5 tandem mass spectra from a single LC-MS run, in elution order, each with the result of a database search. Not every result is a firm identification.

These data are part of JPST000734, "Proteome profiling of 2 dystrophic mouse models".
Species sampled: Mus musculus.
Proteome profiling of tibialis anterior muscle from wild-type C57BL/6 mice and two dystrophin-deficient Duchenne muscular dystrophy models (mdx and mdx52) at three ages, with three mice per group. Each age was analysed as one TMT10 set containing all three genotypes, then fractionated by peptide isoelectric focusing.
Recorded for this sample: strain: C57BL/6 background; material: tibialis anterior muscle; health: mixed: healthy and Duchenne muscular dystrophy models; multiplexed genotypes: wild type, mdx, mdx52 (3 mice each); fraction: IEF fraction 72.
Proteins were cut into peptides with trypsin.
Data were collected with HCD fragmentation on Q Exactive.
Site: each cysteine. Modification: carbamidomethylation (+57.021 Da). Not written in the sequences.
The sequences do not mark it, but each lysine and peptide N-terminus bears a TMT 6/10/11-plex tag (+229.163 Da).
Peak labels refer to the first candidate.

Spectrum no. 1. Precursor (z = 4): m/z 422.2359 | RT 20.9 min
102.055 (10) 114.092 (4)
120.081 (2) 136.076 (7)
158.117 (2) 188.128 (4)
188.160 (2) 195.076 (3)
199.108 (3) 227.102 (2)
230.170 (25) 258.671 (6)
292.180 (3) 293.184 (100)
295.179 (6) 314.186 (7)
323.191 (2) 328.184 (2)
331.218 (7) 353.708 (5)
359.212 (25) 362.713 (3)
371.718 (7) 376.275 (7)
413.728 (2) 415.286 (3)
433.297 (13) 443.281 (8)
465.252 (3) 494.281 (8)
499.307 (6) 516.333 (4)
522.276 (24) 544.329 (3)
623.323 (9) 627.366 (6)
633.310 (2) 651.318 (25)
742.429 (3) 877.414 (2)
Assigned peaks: 376.275 y1+ +K, 433.297 y2+ +G, 323.191 y4++ +PD, 742.429 b6+, 415.286 y2-H2O+, 314.186 y4-H2O++, 627.366 b5-H2O+, 230.170 whole tag
Possible peptides:
  GLTGSPGSPGPDGK selected as M+1, probability 65%
  anything else, probability 35%

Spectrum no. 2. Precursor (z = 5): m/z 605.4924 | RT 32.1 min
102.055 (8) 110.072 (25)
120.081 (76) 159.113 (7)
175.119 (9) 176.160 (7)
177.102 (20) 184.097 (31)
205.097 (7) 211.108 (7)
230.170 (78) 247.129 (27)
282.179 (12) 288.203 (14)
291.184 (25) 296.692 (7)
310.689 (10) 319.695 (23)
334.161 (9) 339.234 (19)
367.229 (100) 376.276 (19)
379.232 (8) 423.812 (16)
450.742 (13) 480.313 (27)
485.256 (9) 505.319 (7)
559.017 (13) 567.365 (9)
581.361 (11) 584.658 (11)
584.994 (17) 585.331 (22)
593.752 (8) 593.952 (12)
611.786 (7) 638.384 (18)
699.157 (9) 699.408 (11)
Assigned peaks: -
Possible peptides: none found

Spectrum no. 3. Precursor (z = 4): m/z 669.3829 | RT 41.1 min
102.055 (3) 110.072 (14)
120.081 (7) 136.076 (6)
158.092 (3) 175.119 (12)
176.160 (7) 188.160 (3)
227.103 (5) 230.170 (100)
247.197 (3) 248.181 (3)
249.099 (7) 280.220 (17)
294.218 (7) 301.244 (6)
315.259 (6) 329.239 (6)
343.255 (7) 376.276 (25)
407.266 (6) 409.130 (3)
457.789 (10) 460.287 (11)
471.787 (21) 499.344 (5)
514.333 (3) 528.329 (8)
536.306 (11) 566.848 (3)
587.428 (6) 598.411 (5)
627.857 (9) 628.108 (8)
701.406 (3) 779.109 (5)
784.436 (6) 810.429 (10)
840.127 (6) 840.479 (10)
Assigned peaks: 175.119 y1+ +R, 460.287 y4+ +TIA, 566.848 y8++, 810.429 y12++, 587.428 b1+ +K, 294.218 b1++, 407.266 b3++ +PE, 471.787 b4++ +E, 528.329 b5++ +L, 158.092 y1-NH3+, 457.789 y6-H2O++, 102.055 immonium E, 230.170 whole tag
Possible peptides:
  KPEELPTCESLKDTIAR, probability 90%
Cleavages seen: 7 of 16
Protein: Phosphoglycerate mutase 2 (Pgam2, O70250)
Species: Mus musculus
Stretches of unproven order: P2-E3, P6-E9, S10-D13, T14-A16

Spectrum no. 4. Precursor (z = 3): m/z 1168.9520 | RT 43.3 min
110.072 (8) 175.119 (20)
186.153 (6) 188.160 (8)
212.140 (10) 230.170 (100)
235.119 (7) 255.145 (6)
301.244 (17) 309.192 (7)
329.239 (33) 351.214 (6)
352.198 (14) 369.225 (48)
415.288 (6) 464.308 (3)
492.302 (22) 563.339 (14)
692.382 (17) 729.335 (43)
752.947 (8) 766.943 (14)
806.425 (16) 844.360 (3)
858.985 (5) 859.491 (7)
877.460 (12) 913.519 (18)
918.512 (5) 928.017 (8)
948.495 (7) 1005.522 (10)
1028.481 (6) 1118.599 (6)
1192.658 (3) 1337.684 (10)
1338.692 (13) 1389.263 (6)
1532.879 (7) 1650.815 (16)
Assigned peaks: 175.119 y1+ +R, 369.225 y3+ +PP, 729.335 y6+ +ACE, 844.360 y7+ +D, 1028.481 y9+ +AI, 1337.684 y12+ +PVL, 1650.815 y15+ +PSE, 329.239 b1+ +V, 492.302 b2+ +Y, 563.339 b3+ +A, 692.382 b4+ +E, 806.425 b5+ +N, 877.460 b6+ +A, 948.495 b7+ +A, 1005.522 b8+ +G, 1118.599 b9+ +I, 1532.879 b11+ +GK, 766.943 b11++, 858.985 b13++ +PS, 255.145 y2-NH3+, 351.214 y3-H2O+, 352.198 y3-NH3+, 918.512 b14-H2O++, 301.244 a1+, 464.308 a2+, 235.119 HP internal, 415.288 GK internal, 110.072 immonium H, 230.170 whole tag, 859.491 b13++ iso1, 1338.692 y12+ iso1
Possible peptides:
  VYAENAAGIGKPSHPSEPVLAIDACEPPR selected as M+1, probability 99%
Cleavages seen: 18 of 28
Protein: Titin (Ttn, A2ASS6)
Species: Mus musculus
Stretches of unproven order: G10-K11, P12-S13, P15-E17, P18-L20, A21-I22, A24-E26

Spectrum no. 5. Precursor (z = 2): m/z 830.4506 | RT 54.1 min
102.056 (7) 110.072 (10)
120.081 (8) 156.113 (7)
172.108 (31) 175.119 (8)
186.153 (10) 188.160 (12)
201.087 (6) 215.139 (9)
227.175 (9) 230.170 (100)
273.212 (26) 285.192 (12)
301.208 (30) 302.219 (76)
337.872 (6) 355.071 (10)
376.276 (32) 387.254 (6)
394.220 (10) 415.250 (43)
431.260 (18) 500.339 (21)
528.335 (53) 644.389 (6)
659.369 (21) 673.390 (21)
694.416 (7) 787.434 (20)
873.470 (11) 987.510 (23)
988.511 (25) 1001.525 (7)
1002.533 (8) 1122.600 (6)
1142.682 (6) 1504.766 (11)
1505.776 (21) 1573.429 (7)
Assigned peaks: 175.119 y1+ +R, 431.260 y3+ +E(me)L, 673.390 y5+ +IE, 873.470 y7+ +AE, 1001.525 y8+ +Q, 301.208 b1+ +A, 415.250 b2+ +N, 528.335 b3+ +L, 659.369 b4+ +M, 787.434 b5+ +Q, 987.510 b7+ +AE, 273.212 a1+, 387.254 a2+, 500.339 a3+, 201.087 AE internal, 102.056 immonium E, 230.170 whole tag, 988.511 b7+ iso1, 1002.533 y8+ iso1
Possible peptides:
  ANLMQAEIEE(me)LR, probability 50%
  ANLMQAEIEELR(me), probability 35%
  anything else, probability 15%
Protein: Myosin-4 (Myh4, Q5SX39)
Species: Mus musculus